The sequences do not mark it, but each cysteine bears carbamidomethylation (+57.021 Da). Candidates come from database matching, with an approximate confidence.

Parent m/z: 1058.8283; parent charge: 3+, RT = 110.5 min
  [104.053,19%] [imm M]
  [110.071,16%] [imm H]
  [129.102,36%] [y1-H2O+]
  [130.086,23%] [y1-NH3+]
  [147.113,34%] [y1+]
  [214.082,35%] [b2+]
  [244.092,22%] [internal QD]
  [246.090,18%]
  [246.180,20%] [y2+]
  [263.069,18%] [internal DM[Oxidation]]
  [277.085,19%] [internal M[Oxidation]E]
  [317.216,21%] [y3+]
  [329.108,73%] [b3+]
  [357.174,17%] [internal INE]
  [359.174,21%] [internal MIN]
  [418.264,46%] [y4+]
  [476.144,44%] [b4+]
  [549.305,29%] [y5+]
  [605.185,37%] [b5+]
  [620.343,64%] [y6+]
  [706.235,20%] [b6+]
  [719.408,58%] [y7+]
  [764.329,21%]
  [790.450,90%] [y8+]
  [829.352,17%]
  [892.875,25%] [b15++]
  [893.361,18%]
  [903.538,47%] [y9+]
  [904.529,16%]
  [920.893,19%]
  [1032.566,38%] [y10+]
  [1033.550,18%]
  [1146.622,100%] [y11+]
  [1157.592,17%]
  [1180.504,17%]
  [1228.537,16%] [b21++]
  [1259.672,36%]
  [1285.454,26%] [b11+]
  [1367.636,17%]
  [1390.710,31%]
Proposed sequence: [Formyl]-GQDM[Oxidation]ETEAHQNKLEEMINELAVAMTAVK (90%)
Modified residues: formylation on the N-terminus and oxidation on M4
Chemical formula: C131H216N36O49S3
Precursor error: -1.5 ppm
Explained intensity: 81%
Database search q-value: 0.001
Protein: Transmembrane emp24 domain-containing protein 2 (TMED2, Q15363)
Protein's organism: Homo sapiens

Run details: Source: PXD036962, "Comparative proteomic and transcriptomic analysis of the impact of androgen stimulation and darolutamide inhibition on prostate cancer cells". The specimen is from Homo sapiens. Experimental condition: strain: VCaP; material: prostate cancer cell line. Enzymatic digestion was performed using trypsin. MS/MS on Q Exactive Plus, fragmentation by HCD.